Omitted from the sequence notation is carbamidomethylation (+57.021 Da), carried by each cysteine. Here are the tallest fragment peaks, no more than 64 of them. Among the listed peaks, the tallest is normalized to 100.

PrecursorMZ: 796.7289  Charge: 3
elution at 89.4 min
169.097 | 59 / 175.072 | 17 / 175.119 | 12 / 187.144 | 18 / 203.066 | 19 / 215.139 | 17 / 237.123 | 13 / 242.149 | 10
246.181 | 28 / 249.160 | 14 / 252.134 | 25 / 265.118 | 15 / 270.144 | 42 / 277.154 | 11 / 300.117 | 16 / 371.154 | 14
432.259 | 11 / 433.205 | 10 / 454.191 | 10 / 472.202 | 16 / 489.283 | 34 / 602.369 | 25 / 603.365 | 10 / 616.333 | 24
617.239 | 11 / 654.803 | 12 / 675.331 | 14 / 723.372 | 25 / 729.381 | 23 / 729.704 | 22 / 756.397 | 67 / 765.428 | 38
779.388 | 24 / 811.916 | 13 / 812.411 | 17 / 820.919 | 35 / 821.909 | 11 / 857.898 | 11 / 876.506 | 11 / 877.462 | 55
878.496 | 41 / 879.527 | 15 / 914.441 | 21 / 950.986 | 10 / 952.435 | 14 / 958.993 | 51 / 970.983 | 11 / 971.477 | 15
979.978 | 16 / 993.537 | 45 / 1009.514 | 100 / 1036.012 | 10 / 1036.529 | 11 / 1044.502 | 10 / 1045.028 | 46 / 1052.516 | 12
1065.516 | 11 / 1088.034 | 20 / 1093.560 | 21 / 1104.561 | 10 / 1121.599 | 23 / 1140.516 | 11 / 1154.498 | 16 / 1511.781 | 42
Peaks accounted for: nothing assigned
Shortlist: none found

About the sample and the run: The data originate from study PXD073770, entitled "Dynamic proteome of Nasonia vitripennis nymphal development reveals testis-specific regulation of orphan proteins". Organism: Nasonia vitripennis. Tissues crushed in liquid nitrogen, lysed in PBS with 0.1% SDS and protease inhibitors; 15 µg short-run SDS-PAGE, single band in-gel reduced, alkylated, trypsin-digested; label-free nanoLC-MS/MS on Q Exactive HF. Digestion of the proteins employed trypsin. Instrument of acquisition: Q Exactive HF.